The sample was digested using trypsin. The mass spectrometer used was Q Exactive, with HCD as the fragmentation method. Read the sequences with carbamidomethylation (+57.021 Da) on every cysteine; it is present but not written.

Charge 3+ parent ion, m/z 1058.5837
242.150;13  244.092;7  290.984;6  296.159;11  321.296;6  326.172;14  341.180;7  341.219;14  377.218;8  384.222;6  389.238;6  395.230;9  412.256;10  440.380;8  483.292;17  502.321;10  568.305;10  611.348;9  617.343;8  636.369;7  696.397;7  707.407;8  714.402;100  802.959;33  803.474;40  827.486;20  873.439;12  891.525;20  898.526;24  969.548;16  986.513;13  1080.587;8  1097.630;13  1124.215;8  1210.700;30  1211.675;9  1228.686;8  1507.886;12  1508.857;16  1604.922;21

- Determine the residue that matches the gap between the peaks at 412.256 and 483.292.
  A difference of 71.036 is observed; it matches alanine (A), residue mass 71.037.

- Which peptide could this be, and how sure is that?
  1) VLQAAQDFLQINNNPPTVIQAAIPDILEK, 0.99

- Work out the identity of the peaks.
  242.15,internal-LQ
244.09,internal-QD
296.16,internal-PPT
326.17,internal-IPD
341.22,b3+
384.22,internal-LQAA
389.24,y3+
395.23,b4-NH3+
412.26,b4+
483.29,b5+
502.32,y4+
611.35,b6+
617.34,y5+
636.37,internal-PPTVIQ
696.40,y6-H2O+
714.40,y6+
802.96,y15++
827.49,y7+
873.44,b8+
898.53,y8+
969.55,y9+
986.51,b9+
1080.59,y10-NH3+
1097.63,y10+
1210.70,y11+
1507.89,y14+
1604.92,y15+

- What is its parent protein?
  Cystine lyase CORI3 (CORI3, Q9SUR6, Arabidopsis thaliana), residues 271 to 299 (not unique: other genes encoding it, 1).

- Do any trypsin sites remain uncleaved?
  It has none.